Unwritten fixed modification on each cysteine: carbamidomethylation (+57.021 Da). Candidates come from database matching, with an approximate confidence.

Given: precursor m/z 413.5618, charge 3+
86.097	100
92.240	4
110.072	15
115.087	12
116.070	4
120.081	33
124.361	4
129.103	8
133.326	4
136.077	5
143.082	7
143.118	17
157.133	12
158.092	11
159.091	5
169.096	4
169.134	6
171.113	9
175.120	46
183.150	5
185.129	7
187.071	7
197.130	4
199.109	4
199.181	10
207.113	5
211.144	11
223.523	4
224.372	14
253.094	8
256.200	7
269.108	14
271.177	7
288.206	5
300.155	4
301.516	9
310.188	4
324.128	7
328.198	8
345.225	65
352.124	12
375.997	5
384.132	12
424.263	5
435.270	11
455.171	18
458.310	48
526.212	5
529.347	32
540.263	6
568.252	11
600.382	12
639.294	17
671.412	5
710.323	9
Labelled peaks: 175.120: y1+ | 288.206: y2+ | 345.225: y3+ | 458.310: y4+ | 529.347: y5+ | 600.382: y6+ | 671.412: y7+ | 269.108: b2+ | 384.132: b3+ | 455.171: b4+ | 568.252: b5+ | 639.294: b6+ | 710.323: b7+ | 158.092: y1-NH3+ | 271.177: y2-NH3+ | 328.198: y3-NH3+ | 540.263: a5+ | 115.087: internal AA-CO | 143.082: internal AA | 143.118: internal LG-CO | 157.133: internal AI-CO | 171.113: internal LG | 185.129: internal AI | 187.071: internal DA | 253.094: internal HD | 300.155: internal DAI | 324.128: internal HDA | 86.097: imm(L/I) | 110.072: imm(H)
Proposed sequence: MHDAIAAALGLR (0.99)
PTMs: none
Formula: C53H91N17O15S
Theoretical neutral mass: 1237.6601 Da
Bonds covered: 10 of 11

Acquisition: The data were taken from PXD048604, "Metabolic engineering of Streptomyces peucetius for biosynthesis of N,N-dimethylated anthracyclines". Species sampled: Streptomyces peucetius subsp. caesius. Digestion: trypsin. Run on Q Exactive HF, fragmented with HCD.